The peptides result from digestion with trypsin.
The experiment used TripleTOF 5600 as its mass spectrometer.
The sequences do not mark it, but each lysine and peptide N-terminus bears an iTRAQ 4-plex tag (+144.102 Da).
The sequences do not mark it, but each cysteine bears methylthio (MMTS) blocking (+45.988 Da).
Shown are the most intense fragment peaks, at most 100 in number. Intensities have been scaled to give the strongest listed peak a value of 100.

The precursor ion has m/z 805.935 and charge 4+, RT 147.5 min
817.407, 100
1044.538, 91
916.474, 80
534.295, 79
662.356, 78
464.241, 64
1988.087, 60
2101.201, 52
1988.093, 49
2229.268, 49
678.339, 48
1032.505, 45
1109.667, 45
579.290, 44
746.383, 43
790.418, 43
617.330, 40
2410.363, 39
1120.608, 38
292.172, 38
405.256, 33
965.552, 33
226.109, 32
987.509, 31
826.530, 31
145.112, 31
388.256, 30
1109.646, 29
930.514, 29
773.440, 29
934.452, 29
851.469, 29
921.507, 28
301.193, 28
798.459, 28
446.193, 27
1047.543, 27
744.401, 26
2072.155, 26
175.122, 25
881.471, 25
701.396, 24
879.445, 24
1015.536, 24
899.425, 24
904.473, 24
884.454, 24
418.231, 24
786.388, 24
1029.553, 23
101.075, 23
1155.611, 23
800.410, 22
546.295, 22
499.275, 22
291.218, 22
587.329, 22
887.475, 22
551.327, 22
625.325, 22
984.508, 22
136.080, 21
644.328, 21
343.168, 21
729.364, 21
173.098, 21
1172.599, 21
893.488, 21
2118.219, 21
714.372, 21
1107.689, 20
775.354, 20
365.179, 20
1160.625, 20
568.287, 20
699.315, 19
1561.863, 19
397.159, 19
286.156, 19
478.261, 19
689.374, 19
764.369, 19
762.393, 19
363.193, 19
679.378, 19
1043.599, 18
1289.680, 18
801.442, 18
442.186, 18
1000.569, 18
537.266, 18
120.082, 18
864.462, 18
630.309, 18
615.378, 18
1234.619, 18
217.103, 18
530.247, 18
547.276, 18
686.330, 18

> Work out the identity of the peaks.
175.122 → y1
363.193 → y3
464.241 → y4
678.339 → y6
934.452 → y8
1047.543 → y9
1160.625 → y10
1289.680 → y11
292.172 → b1
405.256 → b2
534.295 → b3
662.356 → b4
790.418 → b5
904.473 → b6
1032.505 → b7
173.098 → y3-18^2
729.364 → y12-18^2
916.474 → y14-17^2
2072.155 → y16-18
801.442 → precursor-18^4
689.374 → int TKWE
120.082 → imm F

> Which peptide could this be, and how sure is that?
1. FLEQQNQVLQTKWELLQQVDTSTR (0.99)

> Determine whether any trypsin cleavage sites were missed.
The peptide has 1, after K12.

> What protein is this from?
Keratin, type II cytoskeletal 1 (KRT1, P04264, Homo sapiens), residues 200 to 223.

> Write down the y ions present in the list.
y1, y3, y4, y6, y8, y9, y10 and y11.